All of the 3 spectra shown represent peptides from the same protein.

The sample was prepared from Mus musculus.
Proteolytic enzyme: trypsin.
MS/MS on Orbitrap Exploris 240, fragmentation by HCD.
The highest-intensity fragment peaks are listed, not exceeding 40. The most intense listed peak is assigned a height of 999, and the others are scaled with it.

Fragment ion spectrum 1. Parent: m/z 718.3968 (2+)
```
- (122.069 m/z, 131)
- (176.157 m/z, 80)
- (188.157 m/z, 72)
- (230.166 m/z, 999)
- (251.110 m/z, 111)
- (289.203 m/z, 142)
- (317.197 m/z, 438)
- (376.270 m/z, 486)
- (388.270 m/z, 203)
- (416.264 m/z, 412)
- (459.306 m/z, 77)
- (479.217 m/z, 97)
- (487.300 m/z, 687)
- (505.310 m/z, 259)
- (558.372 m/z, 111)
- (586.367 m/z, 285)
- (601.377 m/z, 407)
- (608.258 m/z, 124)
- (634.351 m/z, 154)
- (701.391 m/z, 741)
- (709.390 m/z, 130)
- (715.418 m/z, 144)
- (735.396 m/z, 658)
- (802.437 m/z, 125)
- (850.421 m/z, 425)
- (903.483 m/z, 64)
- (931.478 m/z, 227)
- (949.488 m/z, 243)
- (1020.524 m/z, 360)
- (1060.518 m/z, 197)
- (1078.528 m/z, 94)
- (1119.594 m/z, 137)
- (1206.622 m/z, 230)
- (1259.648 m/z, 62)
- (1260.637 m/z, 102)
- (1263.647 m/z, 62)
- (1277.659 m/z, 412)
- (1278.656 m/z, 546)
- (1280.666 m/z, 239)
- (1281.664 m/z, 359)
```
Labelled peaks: {"376.270": "y1", "505.310": "y2", "634.351": "y3", "735.396": "y4", "850.421": "y5", "949.488": "y6", "1020.524": "y7", "1119.594": "y8", "317.197": "b1", "416.264": "b2", "487.300": "b3", "586.367": "b4", "701.391": "b5", "802.437": "b6", "931.478": "b7", "1060.518": "b8", "289.203": "a1", "388.270": "a2", "459.306": "a3", "558.372": "a4", "903.483": "a7", "709.390": "precursor-H2O++", "230.166": "cleaved tag"}
Top candidate: (tmt)-SVAVN(deam)TEEK(tmt)
Confidence: 99%
Other contenders: none in contention

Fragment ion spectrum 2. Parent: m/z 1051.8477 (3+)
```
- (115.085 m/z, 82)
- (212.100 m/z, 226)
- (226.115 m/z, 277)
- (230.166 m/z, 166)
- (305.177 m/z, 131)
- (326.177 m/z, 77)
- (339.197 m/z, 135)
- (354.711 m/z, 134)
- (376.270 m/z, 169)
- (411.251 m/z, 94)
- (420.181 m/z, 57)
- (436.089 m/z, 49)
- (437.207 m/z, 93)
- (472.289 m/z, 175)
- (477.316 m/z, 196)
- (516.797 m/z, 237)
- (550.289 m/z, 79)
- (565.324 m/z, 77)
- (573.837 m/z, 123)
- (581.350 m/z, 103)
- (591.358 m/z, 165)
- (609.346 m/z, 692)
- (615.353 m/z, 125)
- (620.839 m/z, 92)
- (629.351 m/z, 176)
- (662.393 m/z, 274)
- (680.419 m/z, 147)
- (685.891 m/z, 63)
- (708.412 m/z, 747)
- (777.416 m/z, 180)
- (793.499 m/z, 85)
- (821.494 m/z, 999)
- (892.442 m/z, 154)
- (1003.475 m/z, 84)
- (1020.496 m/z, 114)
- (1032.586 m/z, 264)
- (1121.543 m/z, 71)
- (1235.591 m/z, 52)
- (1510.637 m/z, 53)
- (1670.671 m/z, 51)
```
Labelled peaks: {"376.270": "y1", "477.316": "y2", "591.358": "y3", "662.393": "y4", "777.416": "y5", "892.442": "y6", "1020.496": "y7", "1121.543": "y8", "1235.591": "y9", "1510.637": "y11", "1670.671": "y12", "472.289": "b2", "609.346": "b3", "305.177": "b3++", "708.412": "b4", "354.711": "b4++", "821.494": "b5", "411.251": "b5++", "1032.586": "b7", "516.797": "b7++", "565.324": "b8++", "629.351": "b9++", "685.891": "b10++", "1003.475": "y7-NH3", "620.839": "b9-NH3++", "581.350": "a3", "680.419": "a4", "793.499": "a5", "212.100": "internal PN", "226.115": "internal PQ", "339.197": "internal PQL", "436.089": "internal C(cam)C(cam)D", "437.207": "internal PNPQ", "550.289": "internal PNPQL", "230.166": "cleaved tag"}
Top candidate: (tmt)-LEHVLPNPQLLC(cam)C(cam)DNTQN(deam)DANTK(tmt)
Confidence: 99%
Other contenders: none in contention

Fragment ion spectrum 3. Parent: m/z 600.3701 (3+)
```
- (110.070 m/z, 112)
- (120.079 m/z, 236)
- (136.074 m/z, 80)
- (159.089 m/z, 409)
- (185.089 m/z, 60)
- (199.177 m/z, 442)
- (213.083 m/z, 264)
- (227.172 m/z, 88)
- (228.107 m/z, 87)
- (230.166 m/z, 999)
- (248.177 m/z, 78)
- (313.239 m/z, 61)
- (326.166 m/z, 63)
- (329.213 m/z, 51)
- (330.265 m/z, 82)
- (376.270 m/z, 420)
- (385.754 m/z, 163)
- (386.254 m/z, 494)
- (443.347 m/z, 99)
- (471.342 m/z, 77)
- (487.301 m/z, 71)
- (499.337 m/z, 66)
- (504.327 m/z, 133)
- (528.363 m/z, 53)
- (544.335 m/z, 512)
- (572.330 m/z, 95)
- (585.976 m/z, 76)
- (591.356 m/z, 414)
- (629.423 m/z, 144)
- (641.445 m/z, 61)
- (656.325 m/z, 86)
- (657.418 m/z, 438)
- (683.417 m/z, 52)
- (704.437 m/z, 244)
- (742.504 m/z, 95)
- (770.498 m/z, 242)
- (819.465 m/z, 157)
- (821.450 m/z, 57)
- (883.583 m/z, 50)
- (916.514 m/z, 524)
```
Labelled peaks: {"376.270": "y1", "504.327": "y2", "591.356": "y3", "704.437": "y4", "819.465": "y5", "916.514": "y6", "227.172": "b2", "770.498": "b4", "385.754": "b4++", "883.583": "b5", "487.301": "y2-NH3", "199.177": "a2", "742.504": "a4", "185.089": "internal PD-CO", "213.083": "internal PD", "326.166": "internal IPD", "443.347": "internal K(tmt)I-CO", "471.342": "internal K(tmt)I", "544.335": "internal WK(tmt)", "657.418": "internal LWK(tmt)", "683.417": "internal K(tmt)IPD", "159.089": "W immonium", "230.166": "cleaved tag"}
Top candidate: ILWK(tmt)IPDISQK(tmt)
Confidence: 99%
Other contenders: none in contention

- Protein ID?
  SH3-containing GRB2-like protein 3-interacting protein 1 (Sgip1, Q8VD37).

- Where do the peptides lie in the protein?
  SVAVNTEEK (303-311), LEHVLPNPQLLCCDNTQNDANTK (599-621), ILWKIPDISQK (730-740).

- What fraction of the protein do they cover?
  They account for 43 of the protein's 806 residues (5%).